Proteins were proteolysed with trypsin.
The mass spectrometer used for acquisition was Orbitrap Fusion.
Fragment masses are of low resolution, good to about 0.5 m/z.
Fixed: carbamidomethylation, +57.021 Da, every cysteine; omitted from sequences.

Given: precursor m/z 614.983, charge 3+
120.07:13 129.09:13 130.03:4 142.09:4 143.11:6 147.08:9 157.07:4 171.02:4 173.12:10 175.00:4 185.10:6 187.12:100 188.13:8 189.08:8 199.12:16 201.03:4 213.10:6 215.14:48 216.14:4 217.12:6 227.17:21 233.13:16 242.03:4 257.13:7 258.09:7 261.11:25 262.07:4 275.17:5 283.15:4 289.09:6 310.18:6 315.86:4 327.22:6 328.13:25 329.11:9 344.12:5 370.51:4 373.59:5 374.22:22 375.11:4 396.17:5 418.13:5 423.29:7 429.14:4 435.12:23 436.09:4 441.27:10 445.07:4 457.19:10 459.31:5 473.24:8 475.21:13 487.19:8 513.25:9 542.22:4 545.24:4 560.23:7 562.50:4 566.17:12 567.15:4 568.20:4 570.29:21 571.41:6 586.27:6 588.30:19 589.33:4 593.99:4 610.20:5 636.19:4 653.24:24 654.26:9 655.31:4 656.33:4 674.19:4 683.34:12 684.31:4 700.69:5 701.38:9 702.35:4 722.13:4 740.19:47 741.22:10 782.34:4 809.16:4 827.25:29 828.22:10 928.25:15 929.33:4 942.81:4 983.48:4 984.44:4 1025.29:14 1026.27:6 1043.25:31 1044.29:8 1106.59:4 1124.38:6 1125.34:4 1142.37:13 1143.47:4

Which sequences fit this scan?
TIILFLVDTSSSMCQK
Posterior probability: 99%
Lower-ranked matches: nothing close

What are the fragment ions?
imm(F)	120.07
y1	147.08
a2	187.12
b2	215.14
y2-H2O	257.13
y2	275.17
b3-H2O	310.18
b3	328.13
y3-NH3	418.13
y3	435.12
y3 M+1	436.09
b4	441.27
y9-H2O²⁺	513.25
y4	566.17
y4 M+1	567.15
b5-H2O	570.29
b5-H2O M+1	571.41
b5	588.30
b5 M+1	589.33
y5-NH3	636.19
y5	653.24
y5 M+1	654.26
b6-H2O	683.34
b6-H2O M+1	684.31
b6	701.38
b6 M+1	702.35
y6	740.19
y6 M+1	741.22
y7	827.25
y7 M+1	828.22
y8	928.25
y8 M+1	929.33
y9-H2O	1025.29
y9	1043.25
y9 M+1	1044.29
y10	1142.37
y10 M+1	1143.47

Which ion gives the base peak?
m/z 187.12 is assigned as a2, that is, the first 2 residues (TI), charge 1+, minus CO.